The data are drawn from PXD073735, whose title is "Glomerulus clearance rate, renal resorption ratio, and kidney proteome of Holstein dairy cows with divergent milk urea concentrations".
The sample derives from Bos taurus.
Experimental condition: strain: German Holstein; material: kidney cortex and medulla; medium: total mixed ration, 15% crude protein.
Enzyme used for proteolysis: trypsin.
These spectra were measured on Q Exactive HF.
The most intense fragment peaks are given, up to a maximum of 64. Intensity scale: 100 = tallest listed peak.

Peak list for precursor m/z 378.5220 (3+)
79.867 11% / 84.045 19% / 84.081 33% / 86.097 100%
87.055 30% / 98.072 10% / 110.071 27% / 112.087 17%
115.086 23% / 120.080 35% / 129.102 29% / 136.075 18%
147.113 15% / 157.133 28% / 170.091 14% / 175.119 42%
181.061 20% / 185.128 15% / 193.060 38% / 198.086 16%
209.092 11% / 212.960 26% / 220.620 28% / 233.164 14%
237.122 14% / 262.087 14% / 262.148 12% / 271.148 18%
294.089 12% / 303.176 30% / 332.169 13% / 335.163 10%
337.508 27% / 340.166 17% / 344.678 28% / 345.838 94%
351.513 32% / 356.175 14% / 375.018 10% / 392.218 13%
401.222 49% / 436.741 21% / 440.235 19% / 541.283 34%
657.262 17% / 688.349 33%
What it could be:
1. NM(ox)ALFTHQR | near certain
Mods: oxidation on M2 | Chemical formula: C48H76N16O14S | Precursor error: -0.5 ppm | Protein: Thymocyte nuclear protein 1 (THYN1, A0AAA9TG00) | Residues: 195-203 | Protein's organism: Bos taurus | Residues whose order the peaks leave open: N1-M2
What each peak is: 175.119: y1+ | 303.176: y2+ | 440.235: y3+ | 220.620: y3++ | 541.283: y4+ | 271.148: y4++ | 688.349: y5+ | 344.678: y5++ | 401.222: y6++ | 436.741: y7++ | 262.087: b2+ | 392.218: y6-H2O++ | 198.086: b2-CH4SO+ | 87.055: a1+ | 157.133: int AL-CO | 185.128: int AL | 84.045: immonium Q-NH3 | 86.097: immonium L/I | 110.071: immonium H | 112.087: immonium R-NH3 | 120.080: immonium F